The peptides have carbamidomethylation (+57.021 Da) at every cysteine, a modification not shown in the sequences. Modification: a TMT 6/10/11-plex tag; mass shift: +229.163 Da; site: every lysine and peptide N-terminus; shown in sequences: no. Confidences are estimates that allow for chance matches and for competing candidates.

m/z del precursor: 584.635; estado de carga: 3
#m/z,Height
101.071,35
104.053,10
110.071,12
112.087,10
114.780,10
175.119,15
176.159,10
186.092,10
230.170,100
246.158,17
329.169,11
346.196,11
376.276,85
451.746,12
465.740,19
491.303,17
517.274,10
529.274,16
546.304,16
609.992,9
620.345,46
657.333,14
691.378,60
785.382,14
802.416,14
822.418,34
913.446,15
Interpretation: RCQQQMAEDK - firm
Modifications: only the fixed ones
Elemental formula: C65[13C]8H124N20[15N]2O23S2
Bonds covered: 7 of 9
From protein: NF-kappa-B essential modulator (IKBKG, Q9Y6K9)
Position in protein: 130-139
Taxon: Homo sapiens
Neutral mass: 1750.883 Da
Peak annotations: 230.170 (intact tag) | 376.276 (y1) | 691.378 (y4) | 620.345 (y3) | 101.071 (Q immonium) | 822.418 (y5) | 465.740 (b5++) | 491.303 (y2) | 246.158 (y2++) | 529.274 (b2-NH3) | 546.304 (b2) | 913.446 (b5-NH3) | 802.416 (b4) | 657.333 (b3-NH3) | 785.382 (b4-NH3) | 346.196 (y4++) | 329.169 (b3-NH3++) | 104.053 (M immonium) | 112.087 (R-NH3 immonium)

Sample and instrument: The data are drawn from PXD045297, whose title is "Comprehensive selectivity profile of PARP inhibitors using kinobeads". Derived from Homo sapiens. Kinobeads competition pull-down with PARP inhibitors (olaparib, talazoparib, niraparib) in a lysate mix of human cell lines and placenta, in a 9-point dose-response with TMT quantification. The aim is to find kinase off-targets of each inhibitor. Experimental condition: material: lysate mix of HEK293, K-562, HepG2 cells and placenta; method: kinobeads pull-down, TMT labelled. Proteolytic enzyme: trypsin.